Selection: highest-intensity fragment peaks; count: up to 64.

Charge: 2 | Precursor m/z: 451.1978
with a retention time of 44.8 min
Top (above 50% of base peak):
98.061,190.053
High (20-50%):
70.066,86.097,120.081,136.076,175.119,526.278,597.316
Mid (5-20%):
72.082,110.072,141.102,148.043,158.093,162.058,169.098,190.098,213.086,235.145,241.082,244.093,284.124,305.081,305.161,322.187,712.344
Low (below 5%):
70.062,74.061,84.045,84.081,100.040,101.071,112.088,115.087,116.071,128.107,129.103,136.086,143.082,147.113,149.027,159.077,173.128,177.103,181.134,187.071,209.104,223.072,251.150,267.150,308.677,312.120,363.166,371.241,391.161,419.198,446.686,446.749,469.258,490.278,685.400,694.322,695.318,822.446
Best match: [Acetyl]-M[Oxidation]DAGFFR, confident
Modifications: acetylation on the N-terminus and oxidation on M1 | Chemical formula: C40H56N10O12S | Calculated mass: 900.3800 Da | Precursor error: +1.2 ppm | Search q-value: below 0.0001 | Protein match: Serine/arginine repetitive matrix protein 1 (SRRM1, Q8IYB3) | Protein positions: 1-7 | Species: Homo sapiens | Residues whose order the peaks leave open: none
Peak labels: 175.12 is y1; 322.19 is y2; 469.26 is y3; 526.28 is y4; 597.32 is y5; 712.34 is y6; 190.05 is b1; 305.08 is b2; 158.09 is y1-NH3; 305.16 is y2-NH3; 695.32 is y6-NH3; 241.08 is b2-CH4SO; 312.12 is b3-CH4SO; 162.06 is a1; 419.20 is prec-CH4SO++; 159.08 is DA-CO internal; 187.07 is DA internal; 244.09 is DAG internal; 391.16 is DAGF internal; 112.09 is immonium R-NH3; 120.08 is immonium F

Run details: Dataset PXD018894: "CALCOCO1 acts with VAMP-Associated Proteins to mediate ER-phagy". Taxonomy: Homo sapiens. Sample details: strain: Flp-In T-REx HEK293; material: cell lysate; genotype: stable expression of EGFP-CALCOCO1; treatment: bait: EGFP-CALCOCO1; extract: GFP immunoprecipitate. The peptides result from digestion with trypsin. Spectra were recorded on Q Exactive using HCD fragmentation.